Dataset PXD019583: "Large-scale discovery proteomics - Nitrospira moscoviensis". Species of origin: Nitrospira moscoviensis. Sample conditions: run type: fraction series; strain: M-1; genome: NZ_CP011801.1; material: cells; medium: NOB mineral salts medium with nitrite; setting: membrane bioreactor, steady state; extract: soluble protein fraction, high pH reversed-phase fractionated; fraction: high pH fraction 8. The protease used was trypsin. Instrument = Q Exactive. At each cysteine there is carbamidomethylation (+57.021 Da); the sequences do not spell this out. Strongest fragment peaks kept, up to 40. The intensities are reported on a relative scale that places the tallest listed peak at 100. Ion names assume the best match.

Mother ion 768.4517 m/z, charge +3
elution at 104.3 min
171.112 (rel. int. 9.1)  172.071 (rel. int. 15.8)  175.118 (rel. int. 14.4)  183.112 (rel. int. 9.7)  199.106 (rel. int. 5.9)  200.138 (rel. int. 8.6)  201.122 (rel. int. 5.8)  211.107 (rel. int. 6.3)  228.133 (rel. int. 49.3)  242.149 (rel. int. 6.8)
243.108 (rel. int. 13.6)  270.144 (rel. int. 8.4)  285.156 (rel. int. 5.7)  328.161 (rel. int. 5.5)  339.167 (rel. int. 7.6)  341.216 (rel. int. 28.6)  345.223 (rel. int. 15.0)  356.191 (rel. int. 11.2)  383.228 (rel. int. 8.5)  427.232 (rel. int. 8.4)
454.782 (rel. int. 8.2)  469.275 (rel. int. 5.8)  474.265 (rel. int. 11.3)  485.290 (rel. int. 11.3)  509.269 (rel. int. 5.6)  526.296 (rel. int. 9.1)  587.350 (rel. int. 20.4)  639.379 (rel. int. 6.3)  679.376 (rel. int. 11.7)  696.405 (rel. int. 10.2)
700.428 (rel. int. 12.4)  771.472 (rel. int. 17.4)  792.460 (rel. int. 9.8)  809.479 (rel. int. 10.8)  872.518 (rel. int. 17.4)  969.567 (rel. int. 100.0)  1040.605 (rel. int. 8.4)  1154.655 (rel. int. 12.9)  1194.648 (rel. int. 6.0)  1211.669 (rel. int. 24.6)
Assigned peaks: 175.118 [y1+], 345.223 [y3+], 474.265 [y4+], 587.350 [y5+], 700.428 [y6+], 771.472 [y7+], 872.518 [y8+], 969.567 [y9+], 485.290 [y9++], 1040.605 [y10+], 1154.655 [y11+], 1211.669 [y12+], 228.133 [b2+], 341.216 [b3+], 696.405 [b7+], 809.479 [b8+], 1194.648 [y12-NH3+], 211.107 [b2-NH3+], 679.376 [b7-NH3+], 792.460 [b8-NH3+], 200.138 [a2+], 171.112 [internal VA], 172.071 [internal NG], 199.106 [internal PT], 242.149 [internal GAI], 243.108 [internal NGA], 270.144 [internal APT], 285.156 [internal LNG], 356.191 [internal LNGA], 383.228 [internal PTAL]
Best candidate: LNLLNGAIVAIGNAPTALLEVAR
How sure: very high
Other contenders: n/a
Mods: none
Calculated monoisotopic mass: 2302.3373 Da
Matched intensity: 87%
Bond coverage: 15 of 22
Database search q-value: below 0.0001
Source protein: Cobalt-precorrin-8X methylmutase (cbiC, A0A0K2GAX8)
Position in protein: 129-151
Observed mass: 2302.333 Da
Order not shown by the fragments: L1-N2, L4-A7, V9-I11, V21-A22